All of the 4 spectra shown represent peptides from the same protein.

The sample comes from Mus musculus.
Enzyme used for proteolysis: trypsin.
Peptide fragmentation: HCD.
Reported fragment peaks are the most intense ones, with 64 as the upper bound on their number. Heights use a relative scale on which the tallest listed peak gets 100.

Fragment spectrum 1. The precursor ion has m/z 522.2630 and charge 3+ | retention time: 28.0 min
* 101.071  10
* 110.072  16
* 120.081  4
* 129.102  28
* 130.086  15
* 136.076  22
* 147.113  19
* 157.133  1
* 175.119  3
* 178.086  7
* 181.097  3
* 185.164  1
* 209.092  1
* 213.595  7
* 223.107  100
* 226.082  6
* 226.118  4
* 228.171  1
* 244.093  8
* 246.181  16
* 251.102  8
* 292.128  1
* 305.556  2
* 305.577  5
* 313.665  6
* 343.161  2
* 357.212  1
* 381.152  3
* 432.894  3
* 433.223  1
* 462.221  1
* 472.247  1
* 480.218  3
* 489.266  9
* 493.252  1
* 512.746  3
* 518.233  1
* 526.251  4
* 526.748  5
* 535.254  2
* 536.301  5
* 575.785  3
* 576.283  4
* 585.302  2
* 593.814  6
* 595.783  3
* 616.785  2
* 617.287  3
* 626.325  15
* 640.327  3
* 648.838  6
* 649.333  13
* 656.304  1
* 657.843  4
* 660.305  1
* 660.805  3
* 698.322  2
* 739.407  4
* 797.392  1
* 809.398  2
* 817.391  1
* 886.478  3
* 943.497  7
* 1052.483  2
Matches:
  SYQDKGFLHNEVK | 99%
Labelled peaks: 101.071 = imm(Q) | 110.072 = imm(H) | 120.081 = imm(F) | 129.102 = y1-H2O | 130.086 = y1-NH3 | 136.076 = imm(Y) | 147.113 = y1 | 223.107 = a2 | 228.171 = y2-H2O | 244.093 = int. QD | 246.181 = y2 | 251.102 = b2 | 292.128 = int. YQ | 313.665 = y5^2+ | 343.161 = int. NEV | 357.212 = y3-H2O | 381.152 = int. HNE | 480.218 = int. HNEV | 489.266 = y4 | 493.252 = y12^3+ | 535.254 = int. YQDK | 536.301 = y9^2+ | 585.302 = y10-NH3^2+ | 593.814 = y10^2+ | 595.783 = b10^2+ | 626.325 = y5 | 648.838 = y11-H2O^2+ | 649.333 = y11-NH3^2+ | 657.843 = y11^2+ | 660.305 = b11^2+ | 739.407 = y6 | 886.478 = y7 | 943.497 = y8

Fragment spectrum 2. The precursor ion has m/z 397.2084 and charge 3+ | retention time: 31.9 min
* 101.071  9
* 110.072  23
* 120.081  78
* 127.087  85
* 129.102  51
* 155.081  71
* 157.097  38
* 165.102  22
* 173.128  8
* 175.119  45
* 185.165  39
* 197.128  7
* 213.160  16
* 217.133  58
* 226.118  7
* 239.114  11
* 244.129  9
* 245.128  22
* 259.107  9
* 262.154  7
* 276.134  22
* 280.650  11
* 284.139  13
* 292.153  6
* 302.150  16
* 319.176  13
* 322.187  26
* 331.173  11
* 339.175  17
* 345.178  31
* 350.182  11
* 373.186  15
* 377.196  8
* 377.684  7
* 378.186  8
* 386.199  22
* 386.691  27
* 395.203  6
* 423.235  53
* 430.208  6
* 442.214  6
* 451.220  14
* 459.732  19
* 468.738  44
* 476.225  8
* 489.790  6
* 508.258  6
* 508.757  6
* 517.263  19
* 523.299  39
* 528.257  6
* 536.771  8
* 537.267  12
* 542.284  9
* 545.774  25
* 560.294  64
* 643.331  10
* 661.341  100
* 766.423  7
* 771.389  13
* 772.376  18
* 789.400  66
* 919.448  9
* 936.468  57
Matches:
  VGPFQTHTFR | 99%
Labelled peaks: 101.071 = imm(Q) | 110.072 = imm(H) | 120.081 = imm(F) | 127.087 = int. GP-CO | 129.102 = a2 | 155.081 = int. GP | 157.097 = b2 | 175.119 = y1 | 217.133 = int. PF-CO | 239.114 = int. TH | 245.128 = int. PF | 276.134 = int. FQ | 280.650 = y4^2+ | 302.150 = int. GPF | 322.187 = y2 | 331.173 = y5^2+ | 345.178 = y8^3+ | 373.186 = int. PFQ | 386.199 = y6-H2O^2+ | 386.691 = y6-NH3^2+ | 395.203 = y6^2+ | 423.235 = y3 | 430.208 = int. GPFQ | 459.732 = y7-H2O^2+ | 468.738 = y7^2+ | 508.258 = b9^2+ | 508.757 = b9^2+ isotope | 517.263 = y8^2+ | 536.771 = y9-H2O^2+ | 537.267 = y9-NH3^2+ | 542.284 = y4-H2O | 545.774 = y9^2+ | 560.294 = y4 | 643.331 = y5-H2O | 661.341 = y5 | 771.389 = y6-H2O | 772.376 = y6-NH3 | 789.400 = y6 | 919.448 = y7-NH3 | 936.468 = y7

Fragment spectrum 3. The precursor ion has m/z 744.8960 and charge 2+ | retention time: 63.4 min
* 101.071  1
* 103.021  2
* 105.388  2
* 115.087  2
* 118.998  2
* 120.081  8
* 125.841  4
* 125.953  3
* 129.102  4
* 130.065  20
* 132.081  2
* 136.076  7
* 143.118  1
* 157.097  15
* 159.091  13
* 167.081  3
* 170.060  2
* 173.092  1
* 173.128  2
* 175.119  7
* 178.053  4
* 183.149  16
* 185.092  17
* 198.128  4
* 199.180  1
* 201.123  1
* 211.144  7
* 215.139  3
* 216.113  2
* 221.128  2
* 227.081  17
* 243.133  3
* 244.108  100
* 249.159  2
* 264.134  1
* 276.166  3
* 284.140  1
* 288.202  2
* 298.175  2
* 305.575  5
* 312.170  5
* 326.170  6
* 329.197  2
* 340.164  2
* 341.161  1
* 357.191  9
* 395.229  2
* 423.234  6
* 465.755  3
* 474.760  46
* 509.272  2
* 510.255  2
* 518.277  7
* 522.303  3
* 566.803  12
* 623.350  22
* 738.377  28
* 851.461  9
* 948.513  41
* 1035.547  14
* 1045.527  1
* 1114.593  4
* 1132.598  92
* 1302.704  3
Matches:
  WGIPSPIDTVFTR | 99%
Labelled peaks: 120.081 = imm(F) | 157.097 = int. PS-CO | 159.091 = imm(W) | 167.081 = int. PS-H2O | 173.128 = int. TV-CO | 175.119 = y1 | 183.149 = int. IP-CO | 185.092 = int. PS | 201.123 = int. TV | 211.144 = int. IP | 216.113 = a2 | 244.108 = b2 | 276.166 = y2 | 298.175 = int. IPS | 326.170 = int. PID | 329.197 = a3 | 357.191 = b3 | 395.229 = int. IPSP | 423.234 = y3 | 465.755 = y8-H2O^2+ | 474.760 = y8^2+ | 509.272 = y9-H2O^2+ | 510.255 = int. PSPID | 518.277 = y9^2+ | 522.303 = y4 | 566.803 = y10^2+ | 623.350 = y5 | 738.377 = y6 | 851.461 = y7 | 948.513 = y8 | 1035.547 = y9 | 1114.593 = y10-H2O | 1132.598 = y10 | 1302.704 = y12

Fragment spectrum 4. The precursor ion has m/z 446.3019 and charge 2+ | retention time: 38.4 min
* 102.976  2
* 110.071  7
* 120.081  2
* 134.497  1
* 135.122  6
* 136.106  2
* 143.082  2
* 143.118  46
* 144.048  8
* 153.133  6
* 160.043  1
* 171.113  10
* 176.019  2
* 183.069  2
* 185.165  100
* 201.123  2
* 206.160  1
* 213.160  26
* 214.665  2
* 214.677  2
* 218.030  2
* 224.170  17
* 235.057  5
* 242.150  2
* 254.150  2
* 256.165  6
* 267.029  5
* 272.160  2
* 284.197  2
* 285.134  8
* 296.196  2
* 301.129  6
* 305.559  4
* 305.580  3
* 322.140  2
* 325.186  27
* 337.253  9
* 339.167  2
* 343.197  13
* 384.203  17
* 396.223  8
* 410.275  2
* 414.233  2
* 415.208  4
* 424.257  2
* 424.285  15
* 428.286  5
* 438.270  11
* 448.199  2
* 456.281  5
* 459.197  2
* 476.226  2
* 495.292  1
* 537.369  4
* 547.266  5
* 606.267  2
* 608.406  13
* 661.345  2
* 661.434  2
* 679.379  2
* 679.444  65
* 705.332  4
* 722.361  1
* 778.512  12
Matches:
  IVAALSIAK[Label:13C(6)] | 99%
Labelled peaks: 135.122 = y1-H2O | 136.106 = y1-NH3 | 143.082 = int. AA | 143.118 = int. VA-CO | 153.133 = y1 | 171.113 = int. VA | 185.165 = a2 | 201.123 = int. LS | 206.160 = y2-H2O | 213.160 = b2 | 224.170 = y2 | 242.150 = int. VAA | 254.150 = int. ALS-H2O | 256.165 = int. AAL | 272.160 = int. ALS | 284.197 = b3 | 296.196 = y6-NH3^2+ | 337.253 = y3 | 343.197 = int. AALS | 424.285 = y4 | 537.369 = y5 | 608.406 = y6 | 661.434 = y7-H2O | 679.444 = y7 | 778.512 = y8

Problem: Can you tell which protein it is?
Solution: Proteoglycan 4 (Prg4, Q9JM99).

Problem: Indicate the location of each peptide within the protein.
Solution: WGIPSPIDTVFTR (838-850), IVAALSIAK (892-900), VGPFQTHTFR (957-966), SYQDKGFLHNEVK (976-988).

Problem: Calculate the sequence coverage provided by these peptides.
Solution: Covered: 45 of 1054 residues = 4%.